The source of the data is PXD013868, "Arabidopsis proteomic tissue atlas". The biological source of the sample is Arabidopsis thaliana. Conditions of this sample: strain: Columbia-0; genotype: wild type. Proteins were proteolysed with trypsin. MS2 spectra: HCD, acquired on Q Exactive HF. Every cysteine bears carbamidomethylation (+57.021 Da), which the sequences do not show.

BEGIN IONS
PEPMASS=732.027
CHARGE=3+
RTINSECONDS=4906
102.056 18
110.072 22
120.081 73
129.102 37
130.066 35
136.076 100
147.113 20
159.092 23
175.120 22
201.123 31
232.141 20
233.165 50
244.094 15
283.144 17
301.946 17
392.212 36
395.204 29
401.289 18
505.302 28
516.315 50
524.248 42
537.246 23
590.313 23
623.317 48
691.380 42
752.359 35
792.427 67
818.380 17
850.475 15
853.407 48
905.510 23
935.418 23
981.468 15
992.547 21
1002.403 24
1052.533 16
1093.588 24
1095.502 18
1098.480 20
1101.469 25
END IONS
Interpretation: FICEHEEGVTSLTWIGTSK
Est. probability: 90%
Competing matches: none
Mods: only the fixed ones
Chemical formula: C97H148N24O32S
Calculated monoisotopic mass: 2193.0412 Da
Backbone bonds with an ion: 9 of 18
Measured neutral mass: 2193.059 Da
Fragment matches:
mz,ion
147.11,y1
392.21,y4
505.30,y5
691.38,y6
792.43,y7
905.51,y8
992.55,y9
1093.59,y10
1002.40,b8
1101.47,b9
129.10,y1-H2O
159.09,y3-H2O^2+
233.17,a2
102.06,E immonium
110.07,H immonium
120.08,F immonium